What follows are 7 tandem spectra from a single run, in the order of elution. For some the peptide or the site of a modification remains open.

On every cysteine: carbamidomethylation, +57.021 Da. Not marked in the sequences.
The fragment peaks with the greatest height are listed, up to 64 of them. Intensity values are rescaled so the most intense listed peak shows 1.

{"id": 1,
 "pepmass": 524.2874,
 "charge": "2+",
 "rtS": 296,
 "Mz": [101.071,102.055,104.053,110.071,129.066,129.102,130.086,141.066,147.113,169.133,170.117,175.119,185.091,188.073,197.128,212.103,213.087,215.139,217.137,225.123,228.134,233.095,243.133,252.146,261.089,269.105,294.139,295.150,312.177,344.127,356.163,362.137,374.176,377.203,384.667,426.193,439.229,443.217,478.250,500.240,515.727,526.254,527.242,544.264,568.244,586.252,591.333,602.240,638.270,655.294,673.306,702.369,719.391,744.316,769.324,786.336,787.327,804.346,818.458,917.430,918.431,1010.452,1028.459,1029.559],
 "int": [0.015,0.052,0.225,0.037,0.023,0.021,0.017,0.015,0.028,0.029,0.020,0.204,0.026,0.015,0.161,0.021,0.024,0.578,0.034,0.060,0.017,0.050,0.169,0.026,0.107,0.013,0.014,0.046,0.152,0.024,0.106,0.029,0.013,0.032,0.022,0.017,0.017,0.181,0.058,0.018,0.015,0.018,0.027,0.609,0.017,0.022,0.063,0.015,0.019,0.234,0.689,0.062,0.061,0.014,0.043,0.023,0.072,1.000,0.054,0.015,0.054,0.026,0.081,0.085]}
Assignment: QTVQLTTEK
Probability: 90%
Precursor error: -0.5 ppm; Bond coverage: 6 of 8
Matched peaks: 591.33 y(5); 702.37 y(6)-NH3; 719.39 y(6); 478.25 y(4); 818.46 y(7); 102.06 E immonium; 377.20 y(3); 147.11 y(1); 213.09 b(2)-NH3; 212.10 b(2)-H2O; 129.10 y(1)-H2O; 130.09 y(1)-NH3; 439.23 b(4)-H2O; 101.07 a(1)

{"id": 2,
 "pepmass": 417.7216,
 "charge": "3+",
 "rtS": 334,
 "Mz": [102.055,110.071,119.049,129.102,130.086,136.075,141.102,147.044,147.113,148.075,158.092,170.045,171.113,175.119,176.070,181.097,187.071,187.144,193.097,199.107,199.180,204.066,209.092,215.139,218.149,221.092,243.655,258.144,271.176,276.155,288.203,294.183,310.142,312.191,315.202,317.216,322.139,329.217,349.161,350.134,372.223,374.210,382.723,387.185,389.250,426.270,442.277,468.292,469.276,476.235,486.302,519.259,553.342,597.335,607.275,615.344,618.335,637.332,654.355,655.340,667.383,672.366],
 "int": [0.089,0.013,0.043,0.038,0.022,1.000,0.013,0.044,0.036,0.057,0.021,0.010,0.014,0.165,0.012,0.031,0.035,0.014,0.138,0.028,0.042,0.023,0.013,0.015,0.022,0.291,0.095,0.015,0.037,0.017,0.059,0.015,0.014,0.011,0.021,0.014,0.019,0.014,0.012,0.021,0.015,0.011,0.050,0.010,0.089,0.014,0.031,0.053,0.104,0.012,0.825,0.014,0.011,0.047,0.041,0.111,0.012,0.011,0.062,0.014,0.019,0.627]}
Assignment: unknown

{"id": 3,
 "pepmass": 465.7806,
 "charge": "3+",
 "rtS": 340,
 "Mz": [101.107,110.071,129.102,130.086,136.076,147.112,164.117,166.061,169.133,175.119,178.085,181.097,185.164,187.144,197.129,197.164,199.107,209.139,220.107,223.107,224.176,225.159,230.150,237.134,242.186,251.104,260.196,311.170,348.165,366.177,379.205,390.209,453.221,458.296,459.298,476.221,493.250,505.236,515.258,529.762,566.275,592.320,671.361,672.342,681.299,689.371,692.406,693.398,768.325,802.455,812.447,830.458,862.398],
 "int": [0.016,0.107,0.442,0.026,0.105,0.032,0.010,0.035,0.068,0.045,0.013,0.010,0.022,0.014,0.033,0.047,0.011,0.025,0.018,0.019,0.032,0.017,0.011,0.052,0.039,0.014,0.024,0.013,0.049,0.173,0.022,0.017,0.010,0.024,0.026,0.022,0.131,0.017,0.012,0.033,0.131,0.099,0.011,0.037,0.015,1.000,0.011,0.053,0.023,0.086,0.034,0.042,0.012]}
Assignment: unidentified

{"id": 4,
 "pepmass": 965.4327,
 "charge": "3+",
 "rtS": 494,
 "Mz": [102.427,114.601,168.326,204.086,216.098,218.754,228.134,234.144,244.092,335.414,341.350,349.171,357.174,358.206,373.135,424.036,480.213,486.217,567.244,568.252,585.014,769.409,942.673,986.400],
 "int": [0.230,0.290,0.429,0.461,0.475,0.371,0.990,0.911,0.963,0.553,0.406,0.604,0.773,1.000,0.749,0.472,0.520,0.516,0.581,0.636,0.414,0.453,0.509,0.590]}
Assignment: unassigned

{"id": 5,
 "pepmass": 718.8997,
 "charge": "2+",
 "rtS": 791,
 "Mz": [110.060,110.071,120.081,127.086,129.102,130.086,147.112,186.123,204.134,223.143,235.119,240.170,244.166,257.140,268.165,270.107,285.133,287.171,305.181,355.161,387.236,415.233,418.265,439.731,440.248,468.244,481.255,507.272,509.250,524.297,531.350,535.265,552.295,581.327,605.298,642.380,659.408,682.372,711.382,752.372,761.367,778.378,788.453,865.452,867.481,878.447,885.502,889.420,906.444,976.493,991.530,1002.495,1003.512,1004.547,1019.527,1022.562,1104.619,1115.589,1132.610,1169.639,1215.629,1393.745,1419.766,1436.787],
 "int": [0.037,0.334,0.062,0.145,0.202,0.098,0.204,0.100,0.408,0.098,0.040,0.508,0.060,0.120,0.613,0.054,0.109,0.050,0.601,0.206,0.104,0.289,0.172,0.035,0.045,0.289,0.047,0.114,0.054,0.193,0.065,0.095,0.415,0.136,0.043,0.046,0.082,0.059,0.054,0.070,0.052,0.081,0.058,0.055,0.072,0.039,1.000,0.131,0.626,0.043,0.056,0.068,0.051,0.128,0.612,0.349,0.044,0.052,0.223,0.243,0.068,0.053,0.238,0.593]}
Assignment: no peptide assigned

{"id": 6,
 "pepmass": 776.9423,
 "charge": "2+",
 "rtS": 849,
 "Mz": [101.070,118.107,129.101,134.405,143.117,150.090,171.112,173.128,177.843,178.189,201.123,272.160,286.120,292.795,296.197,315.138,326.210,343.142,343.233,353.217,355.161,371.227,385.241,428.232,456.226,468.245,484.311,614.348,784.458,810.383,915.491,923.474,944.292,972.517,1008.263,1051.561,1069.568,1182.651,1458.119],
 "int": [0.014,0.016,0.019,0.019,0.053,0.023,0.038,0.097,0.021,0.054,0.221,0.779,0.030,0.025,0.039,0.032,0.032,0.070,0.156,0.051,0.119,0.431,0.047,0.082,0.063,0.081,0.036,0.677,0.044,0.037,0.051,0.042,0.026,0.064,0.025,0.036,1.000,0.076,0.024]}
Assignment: no confident match

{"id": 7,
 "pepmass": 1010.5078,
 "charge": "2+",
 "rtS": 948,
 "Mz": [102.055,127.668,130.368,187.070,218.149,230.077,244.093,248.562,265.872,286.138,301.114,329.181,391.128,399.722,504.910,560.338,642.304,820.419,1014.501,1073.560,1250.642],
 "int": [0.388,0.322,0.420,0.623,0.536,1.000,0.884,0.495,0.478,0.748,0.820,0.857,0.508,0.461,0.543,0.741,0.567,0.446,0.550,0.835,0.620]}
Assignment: VGELNEQLGM(+15.99)LMETIQAK
Probability: 85%
Next best: another sequence or form (confidence 15%)
Precursor error: -0.3 ppm; Bond coverage: 6 of 17
Matched peaks: 329.18 y(3)-NH3; 1073.56 y(10)-CH4SO; 286.14 b(3); 560.34 y(5); 1250.64 y(11); 642.30 b(6); 218.15 y(2); 820.42 y(7); 102.06 E immonium

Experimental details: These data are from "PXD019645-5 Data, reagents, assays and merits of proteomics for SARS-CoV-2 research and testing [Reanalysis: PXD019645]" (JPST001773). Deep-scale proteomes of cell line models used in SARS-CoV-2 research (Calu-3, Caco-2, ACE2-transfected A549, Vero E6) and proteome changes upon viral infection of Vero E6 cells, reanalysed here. The peptides result from digestion with trypsin. Instrument for these spectra: Orbitrap Fusion Lumos.